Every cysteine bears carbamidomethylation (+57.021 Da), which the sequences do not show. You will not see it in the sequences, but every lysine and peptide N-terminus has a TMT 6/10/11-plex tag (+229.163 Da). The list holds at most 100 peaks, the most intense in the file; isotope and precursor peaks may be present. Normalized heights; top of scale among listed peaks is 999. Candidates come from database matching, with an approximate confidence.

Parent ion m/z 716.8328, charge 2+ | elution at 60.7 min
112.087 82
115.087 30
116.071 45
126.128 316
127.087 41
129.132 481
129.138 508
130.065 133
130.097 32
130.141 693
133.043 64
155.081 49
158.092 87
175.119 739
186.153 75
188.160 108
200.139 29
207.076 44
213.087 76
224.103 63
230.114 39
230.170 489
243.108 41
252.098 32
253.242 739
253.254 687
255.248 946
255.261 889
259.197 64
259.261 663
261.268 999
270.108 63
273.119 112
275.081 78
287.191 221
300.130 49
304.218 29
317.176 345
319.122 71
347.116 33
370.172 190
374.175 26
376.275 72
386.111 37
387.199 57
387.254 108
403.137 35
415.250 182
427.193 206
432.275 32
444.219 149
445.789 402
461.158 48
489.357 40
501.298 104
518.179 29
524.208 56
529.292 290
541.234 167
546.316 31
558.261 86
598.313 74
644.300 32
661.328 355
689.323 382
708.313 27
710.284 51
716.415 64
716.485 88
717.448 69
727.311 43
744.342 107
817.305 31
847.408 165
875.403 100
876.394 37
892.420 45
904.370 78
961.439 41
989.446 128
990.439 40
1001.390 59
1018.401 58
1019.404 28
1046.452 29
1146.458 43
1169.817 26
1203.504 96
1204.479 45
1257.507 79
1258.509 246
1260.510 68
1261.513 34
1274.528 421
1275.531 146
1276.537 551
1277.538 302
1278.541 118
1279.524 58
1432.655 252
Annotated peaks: 112.087 = imm. R-NH3 | 126.128 = tag reporter | 129.132 = tag reporter | 129.138 = tag reporter | 130.141 = tag reporter | 133.043 = imm. C(cam) | 158.092 = y1-NH3 | 175.119 = y1 | 230.170 = intact tag | 259.197 = a1 | 270.108 = int. GPD | 273.119 = y2-NH3 | 287.191 = b1 | 370.172 = y3-NH3 | 387.199 = y3 | 387.254 = a2 | 403.137 = int. QNC | 415.250 = b2 | 427.193 = y4-NH3 | 444.219 = y4 | 461.158 = int. NCW | 501.298 = a3 | 518.179 = int. CWNG | 529.292 = b3 | 541.234 = y5-NH3 | 558.261 = y5 | 661.328 = a4 | 689.323 = b4 | 708.313 = prec-NH3^2 | 727.311 = y6-NH3 | 744.342 = y6 | 847.408 = a5 | 875.403 = b5 | 904.370 = y7 | 989.446 = b6 | 1001.390 = y8-NH3 | 1432.655 = prec
Best hit: GQNCWNGPDR
Probability correct: 99%
PTMs: only the fixed ones
Calculated monoisotopic mass: 1431.6516 Da
Precursor error: -0.4 ppm
Intensity explained: 42%
Backbone bonds with an ion: 8 of 9
Observed mass: 1431.651 Da

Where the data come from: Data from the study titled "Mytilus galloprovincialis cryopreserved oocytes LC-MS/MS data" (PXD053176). The biological source of the sample is Mytilus galloprovincialis. Experimental condition: material: oocytes; multiplexed conditions: seawater control, DMSO 1.5 M, ethylene glycol 1.5 M, each cryoprotectant with flash freezing or monitored slow freezing; fraction: 3. For digestion, trypsin was used. MS/MS acquired on LTQ Orbitrap Elite.